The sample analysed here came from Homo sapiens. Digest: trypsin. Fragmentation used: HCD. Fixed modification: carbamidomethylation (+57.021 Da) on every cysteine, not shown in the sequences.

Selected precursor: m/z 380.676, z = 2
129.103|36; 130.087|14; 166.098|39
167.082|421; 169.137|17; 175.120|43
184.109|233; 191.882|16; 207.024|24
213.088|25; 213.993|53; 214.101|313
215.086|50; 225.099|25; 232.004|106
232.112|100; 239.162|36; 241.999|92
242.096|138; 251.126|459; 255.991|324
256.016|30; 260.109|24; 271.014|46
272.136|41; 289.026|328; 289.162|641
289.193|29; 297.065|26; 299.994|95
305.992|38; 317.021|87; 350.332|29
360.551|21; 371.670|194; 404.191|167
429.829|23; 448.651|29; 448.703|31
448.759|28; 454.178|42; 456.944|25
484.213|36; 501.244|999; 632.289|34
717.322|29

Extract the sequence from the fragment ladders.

The 2+ precursor ion, m/z 380.676, has neutral mass 759.337 Da.

The y-ion series, read from the C-terminus, with a start of 19.018 (water plus a proton):
y1 175.120: +156.102 = R
y2 289.162: +114.042 = N
y3 404.191: +115.029 = D
y4 501.244: +97.053 = P
y5 632.289: +131.045 = M
Remainder from the last y ion to MH+: 128.06 = Q

Record: peptide QMPDNR, matched; mass 759.333 Da, calculated.

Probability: 99%
Fragment ions:
501.24	y4
289.16	y2
251.13	y4(2+)
371.67	precursor-H2O(2+)
404.19	y3
242.10	b2-H2O
232.11	a2
175.12	y1
454.18	b4-H2O
272.14	y2-NH3
484.21	y4-NH3
632.29	y5
213.09	PD internal
260.11	b2